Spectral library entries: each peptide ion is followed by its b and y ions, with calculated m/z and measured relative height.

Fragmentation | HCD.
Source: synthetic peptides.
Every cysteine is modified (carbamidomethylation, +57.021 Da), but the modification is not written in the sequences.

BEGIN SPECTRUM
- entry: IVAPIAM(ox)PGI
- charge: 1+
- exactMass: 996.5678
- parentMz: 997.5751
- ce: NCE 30
                Mass    RelativeIntensity                label
--------------------------------------------------------------
             189.123                   30                   y2
             213.160                   90                   b2
             284.197                  140                   b3
             286.176                  999                   y3
             381.250                  160                   b4
             433.212                  380                   y4
             494.334                  160                   b5
             504.249                   50                   y5
             565.371                  300                   b6
             712.406                  609                   b7
             714.385                  819                   y7
             785.423                  220                   y8
             809.459                   20                   b8
END SPECTRUM

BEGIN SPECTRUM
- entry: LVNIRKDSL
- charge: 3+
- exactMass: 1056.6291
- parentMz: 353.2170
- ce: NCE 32
                Mass    RelativeIntensity                label
--------------------------------------------------------------
             132.102                  490                   y1
             213.160                   90                   b2
             219.134                  340                   y2
             309.682                   30                 y5++
             327.203                   30                   b3
             366.224                  110                 y6++
             423.246                  849                 y7++
             462.256                  140                   y4
             463.775                  170                 b8++
             472.780                  739                 y8++
             618.357                  609                   y5
             731.441                  619                   y6
             845.484                  999                   y7
END SPECTRUM

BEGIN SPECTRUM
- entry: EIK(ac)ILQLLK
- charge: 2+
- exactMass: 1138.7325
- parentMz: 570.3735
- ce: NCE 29
                Mass    RelativeIntensity                label
--------------------------------------------------------------
             147.113                  330                   y1
             260.197                  130                   y2
             413.239                   90                   b3
             449.310                  370                 y7++
             501.340                  290                   y4
             505.852                   80                 y8++
             614.424                  979                   y5
             727.508                  999                   y6
             897.613                  589                   y7
END SPECTRUM

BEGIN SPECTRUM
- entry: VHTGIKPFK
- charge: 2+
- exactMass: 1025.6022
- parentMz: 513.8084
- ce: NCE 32
                Mass    RelativeIntensity                label
--------------------------------------------------------------
             147.113                  280                   y1
             237.135                  999                   b2
             294.181                   70                   y2
             338.182                  120                   b3
             391.234                  430                   y3
             395.204                   30                   b4
             440.756                   50                 b8++
             464.274                  430                 y8++
             508.288                   80                   b5
             519.329                   70                   y4
             636.383                   20                   b6
             689.434                  190                   y6
             790.482                  659                   y7
             880.504                   30                   b8
             927.541                   20                   y8
END SPECTRUM

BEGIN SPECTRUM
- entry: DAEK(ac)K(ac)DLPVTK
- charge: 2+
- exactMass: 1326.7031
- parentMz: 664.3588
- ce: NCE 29
                Mass    RelativeIntensity                label
--------------------------------------------------------------
             147.113                  140                   y1
             187.071                  210                   b2
             248.160                  400                   y2
             316.114                  110                   b3
             347.229                   60                   y3
             421.753                   30                 y7++
             444.282                  999                   y4
             486.219                  190                   b4
             506.806                  400                 y8++
             557.366                  250                   y5
             571.327                   70                 y9++
             606.845                   30                y10++
             656.325                  110                   b5
             672.393                  559                   y6
             771.352                  120                   b6
             842.498                  689                   y7
             884.436                  110                   b7
             981.489                   10                   b8
            1012.604                  290                   y8
            1080.557                   20                   b9
            1141.646                   90                   y9
END SPECTRUM

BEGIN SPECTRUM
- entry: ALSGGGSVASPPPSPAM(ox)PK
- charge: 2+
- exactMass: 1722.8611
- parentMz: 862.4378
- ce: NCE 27
                Mass    RelativeIntensity                label
--------------------------------------------------------------
             185.128                   20                   b2
             244.166                   60                   y2
             391.201                   20                   y3
             443.225                   30                   b6
             469.244                   30                 y9++
             530.257                   50                   b7
             559.291                  100                   y5
             629.325                   70                   b8
             698.350                   20                y15++
             700.362                   90                   b9
             743.376                   60                   y7
             770.377                   60                y17++
             787.394                  140                  b10
             840.428                  130                   y8
             884.447                   20                  b11
             937.481                  999                   y9
            1024.513                  320                  y10
            1095.550                  320                  y11
            1165.585                   20                  b14
            1194.619                   70                  y12
            1281.651                   30                  y13
            1338.672                   10                  y14
END SPECTRUM